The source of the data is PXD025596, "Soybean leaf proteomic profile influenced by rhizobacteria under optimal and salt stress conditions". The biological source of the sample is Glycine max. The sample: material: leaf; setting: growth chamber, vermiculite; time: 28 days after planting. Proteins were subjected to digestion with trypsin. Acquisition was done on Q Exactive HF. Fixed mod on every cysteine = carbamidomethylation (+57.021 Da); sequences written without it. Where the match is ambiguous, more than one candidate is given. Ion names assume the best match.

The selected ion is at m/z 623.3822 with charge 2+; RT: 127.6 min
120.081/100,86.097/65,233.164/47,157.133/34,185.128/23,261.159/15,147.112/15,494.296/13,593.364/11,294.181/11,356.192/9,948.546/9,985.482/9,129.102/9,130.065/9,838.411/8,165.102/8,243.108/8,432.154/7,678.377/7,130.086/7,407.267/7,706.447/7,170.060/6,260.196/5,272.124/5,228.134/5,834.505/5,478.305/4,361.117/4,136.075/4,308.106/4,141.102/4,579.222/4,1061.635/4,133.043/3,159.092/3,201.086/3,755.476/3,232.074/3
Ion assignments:
y(1) 147.11
y(2) 260.20
y(3) 407.27
y(4) 494.30
y(5) 593.36
y(6) 706.45
y(7) 834.51
y(8) 948.55
y(9) 1061.64
b(2) 185.13
y(1)-H2O 129.10
y(1)-NH3 130.09
a(2) 157.13
int. LN 228.13
int. NQ 243.11
int. LNQ 356.19
Imm-L/I 86.10
Imm-F 120.08
Proposed peptides:
* ALLNQIVSFIK (confidence 99%)
Modified residues: none; Theoretical neutral mass: 1244.7493 Da; Bond coverage: 9 of 10; Protein match: Alpha/beta hydrolase fold-3 domain-containing protein (GLYMA_07G211100, I1KLY3); Precursor neutral mass: 1244.750 Da; Order taken from the database: A1-L2
Probably mixed in: FLFCAEAIFK, 2+, precursor 623.32. Ions: b(2) 261.16, y(2) 294.18, y(4) 478.31, y(6) 678.38, y(7) 838.41, y(8) 985.48